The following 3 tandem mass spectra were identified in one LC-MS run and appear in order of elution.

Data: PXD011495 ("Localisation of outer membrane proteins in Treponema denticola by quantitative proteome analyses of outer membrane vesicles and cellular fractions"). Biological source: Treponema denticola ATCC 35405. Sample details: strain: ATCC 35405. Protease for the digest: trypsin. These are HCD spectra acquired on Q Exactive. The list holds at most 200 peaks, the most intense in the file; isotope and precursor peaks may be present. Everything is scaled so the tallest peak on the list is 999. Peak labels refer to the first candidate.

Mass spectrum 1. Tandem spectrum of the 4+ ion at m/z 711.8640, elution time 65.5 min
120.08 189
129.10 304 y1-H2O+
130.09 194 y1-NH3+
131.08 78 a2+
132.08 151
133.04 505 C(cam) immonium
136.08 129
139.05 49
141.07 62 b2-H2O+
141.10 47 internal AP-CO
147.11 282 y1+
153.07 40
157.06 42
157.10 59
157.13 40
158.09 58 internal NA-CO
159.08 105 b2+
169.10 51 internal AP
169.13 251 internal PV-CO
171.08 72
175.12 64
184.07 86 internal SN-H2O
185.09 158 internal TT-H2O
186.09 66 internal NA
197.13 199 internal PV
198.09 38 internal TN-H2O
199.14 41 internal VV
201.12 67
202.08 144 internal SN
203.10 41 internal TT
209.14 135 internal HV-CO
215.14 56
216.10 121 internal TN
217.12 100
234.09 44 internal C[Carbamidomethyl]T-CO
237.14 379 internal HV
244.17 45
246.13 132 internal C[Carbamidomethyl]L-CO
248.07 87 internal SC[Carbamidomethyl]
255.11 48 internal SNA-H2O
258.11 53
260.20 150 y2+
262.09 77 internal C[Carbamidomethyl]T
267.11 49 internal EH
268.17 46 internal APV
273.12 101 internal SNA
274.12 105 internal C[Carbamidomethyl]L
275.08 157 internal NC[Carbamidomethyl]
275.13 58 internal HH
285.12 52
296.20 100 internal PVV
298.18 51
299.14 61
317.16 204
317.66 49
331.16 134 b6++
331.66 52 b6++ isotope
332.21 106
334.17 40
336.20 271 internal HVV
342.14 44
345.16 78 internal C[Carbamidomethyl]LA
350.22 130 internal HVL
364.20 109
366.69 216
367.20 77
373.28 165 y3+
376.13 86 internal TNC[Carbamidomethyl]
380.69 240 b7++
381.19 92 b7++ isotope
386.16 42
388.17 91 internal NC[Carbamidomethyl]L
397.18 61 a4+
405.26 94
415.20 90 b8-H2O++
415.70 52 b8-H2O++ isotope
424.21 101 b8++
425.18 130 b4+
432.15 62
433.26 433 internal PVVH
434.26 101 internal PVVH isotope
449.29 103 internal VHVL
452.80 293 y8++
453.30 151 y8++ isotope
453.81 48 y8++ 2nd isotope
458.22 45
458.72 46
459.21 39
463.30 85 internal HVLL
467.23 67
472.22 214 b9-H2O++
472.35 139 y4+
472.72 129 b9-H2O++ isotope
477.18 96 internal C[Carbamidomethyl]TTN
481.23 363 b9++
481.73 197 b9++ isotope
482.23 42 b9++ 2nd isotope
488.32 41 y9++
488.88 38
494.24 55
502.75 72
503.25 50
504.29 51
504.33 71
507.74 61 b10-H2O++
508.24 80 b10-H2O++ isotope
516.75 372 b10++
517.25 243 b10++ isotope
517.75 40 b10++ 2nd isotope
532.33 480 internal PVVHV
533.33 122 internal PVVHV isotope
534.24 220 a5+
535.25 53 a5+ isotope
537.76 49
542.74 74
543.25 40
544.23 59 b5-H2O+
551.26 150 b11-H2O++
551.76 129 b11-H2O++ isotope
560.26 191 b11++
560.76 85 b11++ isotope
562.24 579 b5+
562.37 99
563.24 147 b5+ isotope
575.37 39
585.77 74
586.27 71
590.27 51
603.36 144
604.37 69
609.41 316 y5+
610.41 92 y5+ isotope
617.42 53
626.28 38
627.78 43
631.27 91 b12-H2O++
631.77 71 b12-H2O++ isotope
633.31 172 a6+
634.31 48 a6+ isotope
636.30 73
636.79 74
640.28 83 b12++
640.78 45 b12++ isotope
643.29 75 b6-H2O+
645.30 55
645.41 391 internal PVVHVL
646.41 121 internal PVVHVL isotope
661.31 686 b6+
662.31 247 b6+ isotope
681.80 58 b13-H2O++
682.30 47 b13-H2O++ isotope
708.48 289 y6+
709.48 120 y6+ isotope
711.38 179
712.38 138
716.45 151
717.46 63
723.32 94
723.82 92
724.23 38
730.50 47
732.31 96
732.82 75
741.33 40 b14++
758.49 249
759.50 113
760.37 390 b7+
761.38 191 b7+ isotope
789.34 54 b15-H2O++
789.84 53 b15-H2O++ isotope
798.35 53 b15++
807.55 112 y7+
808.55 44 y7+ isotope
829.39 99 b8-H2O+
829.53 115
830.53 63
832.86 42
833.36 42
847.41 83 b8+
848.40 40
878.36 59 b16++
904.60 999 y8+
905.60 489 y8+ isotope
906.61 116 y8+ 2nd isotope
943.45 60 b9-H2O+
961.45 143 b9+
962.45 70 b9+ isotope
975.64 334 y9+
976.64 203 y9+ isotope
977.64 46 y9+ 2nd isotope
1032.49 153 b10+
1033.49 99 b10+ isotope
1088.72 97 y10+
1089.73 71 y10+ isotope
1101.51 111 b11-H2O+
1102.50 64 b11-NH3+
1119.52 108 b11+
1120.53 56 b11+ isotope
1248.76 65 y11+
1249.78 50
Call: ASEHHVVSNASC[Carbamidomethyl]TTNC[Carbamidomethyl]LAPVVHVLLK selected as M+1
How sure: near certain
Other possibilities: none close
Modified residues: carbamidomethylation on C12 and carbamidomethylation on C16
Protein's organism: Treponema denticola
Order not fixed by the main ion series: A1-S2, E3-H4

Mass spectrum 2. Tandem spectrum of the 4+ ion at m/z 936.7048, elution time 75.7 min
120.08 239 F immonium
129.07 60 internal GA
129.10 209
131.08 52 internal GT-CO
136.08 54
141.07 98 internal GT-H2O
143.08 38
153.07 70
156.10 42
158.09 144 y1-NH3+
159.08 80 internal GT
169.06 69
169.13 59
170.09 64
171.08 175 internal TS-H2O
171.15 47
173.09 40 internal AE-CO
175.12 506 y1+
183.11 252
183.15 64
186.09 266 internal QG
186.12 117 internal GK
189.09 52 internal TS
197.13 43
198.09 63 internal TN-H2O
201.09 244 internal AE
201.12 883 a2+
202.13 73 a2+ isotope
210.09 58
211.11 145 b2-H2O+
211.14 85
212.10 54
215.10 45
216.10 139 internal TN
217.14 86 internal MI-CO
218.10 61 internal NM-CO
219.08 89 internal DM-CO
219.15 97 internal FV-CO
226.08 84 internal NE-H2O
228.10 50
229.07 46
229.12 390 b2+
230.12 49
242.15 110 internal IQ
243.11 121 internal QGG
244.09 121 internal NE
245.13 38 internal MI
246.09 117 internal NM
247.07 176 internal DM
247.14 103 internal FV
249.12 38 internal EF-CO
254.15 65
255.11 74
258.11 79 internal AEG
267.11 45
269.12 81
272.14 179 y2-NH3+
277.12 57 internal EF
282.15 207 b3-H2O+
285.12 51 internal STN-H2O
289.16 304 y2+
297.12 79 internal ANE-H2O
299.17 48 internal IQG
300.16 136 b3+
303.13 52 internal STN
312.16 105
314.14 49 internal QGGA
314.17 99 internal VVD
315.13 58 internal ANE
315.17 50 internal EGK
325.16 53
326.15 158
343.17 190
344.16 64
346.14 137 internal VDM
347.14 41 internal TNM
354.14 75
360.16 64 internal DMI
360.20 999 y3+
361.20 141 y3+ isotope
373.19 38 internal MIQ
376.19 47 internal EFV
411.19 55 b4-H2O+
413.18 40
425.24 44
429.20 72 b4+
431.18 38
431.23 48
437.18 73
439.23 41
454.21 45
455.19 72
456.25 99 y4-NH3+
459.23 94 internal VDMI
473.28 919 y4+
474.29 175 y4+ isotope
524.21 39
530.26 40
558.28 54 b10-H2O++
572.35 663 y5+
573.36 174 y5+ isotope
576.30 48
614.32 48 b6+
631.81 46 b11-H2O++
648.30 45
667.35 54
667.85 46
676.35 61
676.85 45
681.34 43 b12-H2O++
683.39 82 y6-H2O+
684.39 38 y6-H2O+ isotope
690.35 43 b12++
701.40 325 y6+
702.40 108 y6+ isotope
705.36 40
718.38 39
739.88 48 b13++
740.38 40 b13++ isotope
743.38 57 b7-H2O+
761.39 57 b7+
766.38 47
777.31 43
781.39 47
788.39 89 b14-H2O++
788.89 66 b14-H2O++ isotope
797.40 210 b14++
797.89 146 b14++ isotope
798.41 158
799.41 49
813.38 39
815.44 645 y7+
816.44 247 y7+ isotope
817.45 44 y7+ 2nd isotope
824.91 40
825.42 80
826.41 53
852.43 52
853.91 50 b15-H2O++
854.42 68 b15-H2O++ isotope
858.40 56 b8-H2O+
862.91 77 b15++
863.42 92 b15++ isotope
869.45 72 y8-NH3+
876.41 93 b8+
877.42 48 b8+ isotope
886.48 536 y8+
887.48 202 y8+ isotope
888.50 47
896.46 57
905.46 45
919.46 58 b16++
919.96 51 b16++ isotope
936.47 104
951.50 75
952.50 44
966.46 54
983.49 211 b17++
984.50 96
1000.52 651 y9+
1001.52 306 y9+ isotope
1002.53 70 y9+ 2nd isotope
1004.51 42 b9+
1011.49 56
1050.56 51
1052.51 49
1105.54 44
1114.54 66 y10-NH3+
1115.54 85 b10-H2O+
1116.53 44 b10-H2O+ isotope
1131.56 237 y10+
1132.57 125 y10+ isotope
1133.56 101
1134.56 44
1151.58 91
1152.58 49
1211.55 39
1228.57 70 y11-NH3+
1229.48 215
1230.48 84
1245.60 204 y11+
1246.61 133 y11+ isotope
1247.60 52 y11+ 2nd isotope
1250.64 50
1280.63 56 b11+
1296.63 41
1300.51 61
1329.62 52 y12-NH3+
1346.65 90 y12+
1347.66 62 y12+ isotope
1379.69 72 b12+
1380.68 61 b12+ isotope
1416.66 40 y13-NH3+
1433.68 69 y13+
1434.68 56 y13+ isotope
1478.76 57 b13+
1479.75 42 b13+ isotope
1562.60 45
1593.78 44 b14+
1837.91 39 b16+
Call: EVAEGKFDKEFVVDMIQGGAGTSTNMNANEVIANR selected as M+2
How sure: near certain
Other possibilities: none close
Modified residues: none
Protein's organism: Treponema denticola
Order not fixed by the main ion series: E1-V2, G5-K6, E10-F11, G18-T22

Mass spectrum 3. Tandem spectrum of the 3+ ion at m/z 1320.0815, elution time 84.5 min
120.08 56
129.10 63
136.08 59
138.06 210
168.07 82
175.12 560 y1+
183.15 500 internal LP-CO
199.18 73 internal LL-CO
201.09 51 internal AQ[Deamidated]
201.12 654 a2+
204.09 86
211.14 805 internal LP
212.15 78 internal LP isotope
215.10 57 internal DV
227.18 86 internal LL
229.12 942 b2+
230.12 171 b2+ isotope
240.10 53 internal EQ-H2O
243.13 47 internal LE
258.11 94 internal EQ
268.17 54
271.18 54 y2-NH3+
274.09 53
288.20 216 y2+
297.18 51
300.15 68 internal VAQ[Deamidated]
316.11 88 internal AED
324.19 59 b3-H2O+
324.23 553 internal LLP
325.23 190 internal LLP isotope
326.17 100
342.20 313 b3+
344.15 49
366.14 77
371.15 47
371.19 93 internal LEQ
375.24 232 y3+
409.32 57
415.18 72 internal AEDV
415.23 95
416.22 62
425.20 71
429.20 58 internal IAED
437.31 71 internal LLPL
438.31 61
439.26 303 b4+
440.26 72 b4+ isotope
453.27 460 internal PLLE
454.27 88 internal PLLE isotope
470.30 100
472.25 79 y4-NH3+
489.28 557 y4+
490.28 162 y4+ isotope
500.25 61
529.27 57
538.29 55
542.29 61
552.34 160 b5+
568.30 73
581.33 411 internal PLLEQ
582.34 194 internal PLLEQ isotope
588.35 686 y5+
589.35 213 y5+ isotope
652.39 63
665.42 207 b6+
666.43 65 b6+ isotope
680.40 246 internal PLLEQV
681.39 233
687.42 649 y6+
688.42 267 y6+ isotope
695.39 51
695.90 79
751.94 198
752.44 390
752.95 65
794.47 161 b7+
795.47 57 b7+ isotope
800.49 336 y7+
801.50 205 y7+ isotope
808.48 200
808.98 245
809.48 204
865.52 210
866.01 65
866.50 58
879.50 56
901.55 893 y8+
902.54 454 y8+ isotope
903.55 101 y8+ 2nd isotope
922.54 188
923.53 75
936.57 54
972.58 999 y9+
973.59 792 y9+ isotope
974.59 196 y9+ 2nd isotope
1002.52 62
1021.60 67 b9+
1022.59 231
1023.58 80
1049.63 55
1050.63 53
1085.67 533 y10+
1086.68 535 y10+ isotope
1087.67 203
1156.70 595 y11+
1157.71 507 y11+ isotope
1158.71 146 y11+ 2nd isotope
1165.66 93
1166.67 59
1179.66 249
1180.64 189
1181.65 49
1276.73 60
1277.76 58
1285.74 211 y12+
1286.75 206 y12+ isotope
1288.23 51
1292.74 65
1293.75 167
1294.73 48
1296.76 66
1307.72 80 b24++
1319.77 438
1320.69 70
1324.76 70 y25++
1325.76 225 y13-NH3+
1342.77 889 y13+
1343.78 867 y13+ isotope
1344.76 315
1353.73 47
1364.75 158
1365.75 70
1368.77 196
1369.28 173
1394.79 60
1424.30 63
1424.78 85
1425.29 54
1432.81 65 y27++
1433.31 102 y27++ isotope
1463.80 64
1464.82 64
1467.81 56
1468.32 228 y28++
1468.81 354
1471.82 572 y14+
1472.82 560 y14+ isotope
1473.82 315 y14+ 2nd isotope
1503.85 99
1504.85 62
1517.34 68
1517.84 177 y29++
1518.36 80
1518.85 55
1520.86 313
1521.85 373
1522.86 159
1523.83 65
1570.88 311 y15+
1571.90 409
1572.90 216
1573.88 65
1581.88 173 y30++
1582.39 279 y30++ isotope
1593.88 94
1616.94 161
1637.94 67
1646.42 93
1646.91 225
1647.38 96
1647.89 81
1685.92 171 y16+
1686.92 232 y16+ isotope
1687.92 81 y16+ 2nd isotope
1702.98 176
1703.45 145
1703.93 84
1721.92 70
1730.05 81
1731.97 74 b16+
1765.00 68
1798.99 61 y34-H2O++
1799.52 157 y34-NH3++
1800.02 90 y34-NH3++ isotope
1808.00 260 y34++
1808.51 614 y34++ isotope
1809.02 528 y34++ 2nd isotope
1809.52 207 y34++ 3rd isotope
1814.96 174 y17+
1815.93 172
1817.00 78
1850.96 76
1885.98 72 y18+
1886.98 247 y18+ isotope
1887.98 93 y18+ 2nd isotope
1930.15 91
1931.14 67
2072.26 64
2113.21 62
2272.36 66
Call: DLLPLLEQVAQ[Deamidated]SGRPLLIIAEDVEGEALATLVVNSLR selected as M+2
How sure: very likely
Other possibilities: none close
Modified residues: deamidation on Q11
Protein's organism: Treponema denticola
Order not fixed by the main ion series: D1-L2, Q11-S12, G13-L16